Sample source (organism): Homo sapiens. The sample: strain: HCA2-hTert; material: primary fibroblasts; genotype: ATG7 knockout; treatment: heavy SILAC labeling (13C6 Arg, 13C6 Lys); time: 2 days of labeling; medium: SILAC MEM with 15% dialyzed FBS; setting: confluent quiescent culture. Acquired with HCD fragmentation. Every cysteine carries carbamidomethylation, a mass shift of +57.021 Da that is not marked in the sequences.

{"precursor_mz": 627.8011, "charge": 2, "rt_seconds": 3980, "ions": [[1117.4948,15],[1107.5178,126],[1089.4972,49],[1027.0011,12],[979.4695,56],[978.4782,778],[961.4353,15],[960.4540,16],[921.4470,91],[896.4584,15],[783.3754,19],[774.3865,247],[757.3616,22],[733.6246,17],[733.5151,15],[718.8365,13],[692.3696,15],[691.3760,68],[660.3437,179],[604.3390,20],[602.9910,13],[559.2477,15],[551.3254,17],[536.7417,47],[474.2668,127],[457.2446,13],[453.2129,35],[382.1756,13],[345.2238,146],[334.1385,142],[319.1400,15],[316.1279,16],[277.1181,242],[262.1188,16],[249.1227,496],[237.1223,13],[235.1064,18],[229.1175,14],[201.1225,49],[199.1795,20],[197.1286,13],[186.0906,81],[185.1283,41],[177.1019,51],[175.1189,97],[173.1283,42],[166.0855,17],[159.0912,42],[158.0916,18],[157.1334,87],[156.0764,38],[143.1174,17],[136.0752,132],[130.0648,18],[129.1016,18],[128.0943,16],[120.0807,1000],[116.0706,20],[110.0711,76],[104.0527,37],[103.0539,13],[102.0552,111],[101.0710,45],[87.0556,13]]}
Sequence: FEGFNWEGLR
P(correct): 99%
PTMs: none
Molecular formula: C59H79N15O16
Monoisotopic mass: 1253.5829 Da
Precursor mass error: +3.8 ppm
Explained intensity: 75%
Source protein: cGMP-dependent protein kinase 1 (PRKG1, Q13976)
Protein positions: 619-628
Protein's organism: Homo sapiens
Measured neutral mass: 1253.588 Da
Assigned peaks: imm. N (87.0556) | imm. E (102.0552) | imm. F (120.0807) | y1-NH3 (158.0916) | imm. W (159.0912) | y1 (175.1189) | a2 (249.1227) | internal FN (262.1188) | b2 (277.1181) | b3-H2O (316.1279) | internal GFN (319.1400) | b3 (334.1385) | y3 (345.2238) | y4-NH3 (457.2446) | y4 (474.2668) | y5 (660.3437) | y6-NH3 (757.3616) | y6 (774.3865) | y7 (921.4470) | y8 (978.4782) | y9-H2O (1089.4972) | y9 (1107.5178)